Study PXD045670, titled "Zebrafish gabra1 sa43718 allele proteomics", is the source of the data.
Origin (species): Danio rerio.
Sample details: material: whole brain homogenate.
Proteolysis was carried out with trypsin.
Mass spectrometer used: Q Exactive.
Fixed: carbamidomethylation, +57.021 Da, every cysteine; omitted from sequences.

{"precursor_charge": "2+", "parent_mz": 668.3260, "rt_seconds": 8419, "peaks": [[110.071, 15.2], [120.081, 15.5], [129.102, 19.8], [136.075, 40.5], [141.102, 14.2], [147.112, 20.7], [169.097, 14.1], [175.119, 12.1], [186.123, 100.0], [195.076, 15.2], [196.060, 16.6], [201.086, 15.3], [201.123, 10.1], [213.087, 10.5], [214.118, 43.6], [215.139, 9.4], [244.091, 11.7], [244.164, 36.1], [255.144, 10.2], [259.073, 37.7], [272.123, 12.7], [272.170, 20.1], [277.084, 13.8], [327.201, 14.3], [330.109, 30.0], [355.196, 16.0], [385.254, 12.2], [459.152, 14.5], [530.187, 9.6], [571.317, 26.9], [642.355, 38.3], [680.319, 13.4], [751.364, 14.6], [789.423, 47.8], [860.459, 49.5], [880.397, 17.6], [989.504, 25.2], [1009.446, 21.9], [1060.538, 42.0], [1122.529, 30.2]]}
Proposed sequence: NVLEEASGYEPK
Confidence: secure, 99%
Modified residues: none
Molecular formula: C58H90N14O22
Mass error: +1.5 ppm
Explained intensity: 41%
Bond coverage: 7 of 11
Protein match: Coatomer subunit beta' (copb2, Q6JWU7)
Position in protein: 835-846
Annotation:
186.123 a(2)
214.118 b(2)
136.075 Y immonium
244.164 y(2)
1122.529 y(10)
1009.446 y(9)
147.112 y(1)
129.102 y(1)-H2O
880.397 y(8)
355.196 y(3)-H2O
751.364 y(7)
327.201 b(3)
680.319 y(6)
Likely also present: EM[+15.9949]AEAFAGEIPR/2 at m/z 668.81, with y(1) 175.119, y(2) 272.170, b(2) 277.084, y(3) 385.254, y(5) 571.317, y(6) 642.355, y(7) 789.423, y(8) 860.459, y(9) 989.504, y(10) 1060.538